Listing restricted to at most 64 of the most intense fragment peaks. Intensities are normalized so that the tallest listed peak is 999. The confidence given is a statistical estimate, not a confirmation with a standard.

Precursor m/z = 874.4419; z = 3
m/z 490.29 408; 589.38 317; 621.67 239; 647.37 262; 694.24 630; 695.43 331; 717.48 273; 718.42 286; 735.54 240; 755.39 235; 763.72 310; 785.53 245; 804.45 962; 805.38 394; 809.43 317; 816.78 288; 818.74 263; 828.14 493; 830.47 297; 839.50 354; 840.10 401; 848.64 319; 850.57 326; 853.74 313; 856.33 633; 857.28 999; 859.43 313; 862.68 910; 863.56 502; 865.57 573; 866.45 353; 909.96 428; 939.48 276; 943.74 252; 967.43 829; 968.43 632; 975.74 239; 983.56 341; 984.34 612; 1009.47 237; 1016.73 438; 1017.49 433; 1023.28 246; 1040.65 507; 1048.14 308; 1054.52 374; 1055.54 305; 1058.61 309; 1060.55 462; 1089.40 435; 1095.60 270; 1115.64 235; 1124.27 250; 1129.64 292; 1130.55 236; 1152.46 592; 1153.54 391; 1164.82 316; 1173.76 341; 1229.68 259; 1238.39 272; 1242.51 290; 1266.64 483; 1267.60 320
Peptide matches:
  LKADVEETGWILNGQYSQVDVEK - 99%
PTMs: none
Molecular formula: C116H181N29O40
Monoisotopic mass: 2620.3021 Da
Mass error: +0.7 ppm
Matched intensity: 38%
Cleavages seen: 17 of 22
Measured neutral mass: 2620.304 Da
Stretches of unproven order: L1-V5, T8-G9
Identified fragments: 490.29 (y_4), 589.38 (y_5), 621.67 (b_11(2+)), 717.48 (y_6), 735.54 (b_13(2+)), 785.53 (b_7), 804.45 (y_7), 805.38 (y_7 iso1), 828.14 (b_15(2+)), 840.10 (y_14(2+)), 967.43 (y_8), 968.43 (y_8 iso1), 983.56 (y_17(2+)), 1048.14 (y_18(2+)), 1095.60 (y_9), 1124.27 (b_20(2+)), 1129.64 (b_10), 1130.55 (b_10 iso1), 1152.46 (y_10), 1153.54 (y_10 iso1), 1173.76 (b_21(2+)), 1238.39 (b_22(2+)), 1266.64 (y_11), 1267.60 (y_11 iso1)

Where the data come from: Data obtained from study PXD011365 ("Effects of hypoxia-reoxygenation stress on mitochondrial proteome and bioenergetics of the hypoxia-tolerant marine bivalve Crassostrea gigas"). The sample derives from Magallana gigas. The sample: material: gill mitochondria; extract: phosphoprotein-enriched mitochondrial proteins. Proteins were proteolysed with trypsin. Expect fragment mass errors of up to 0.5 m/z.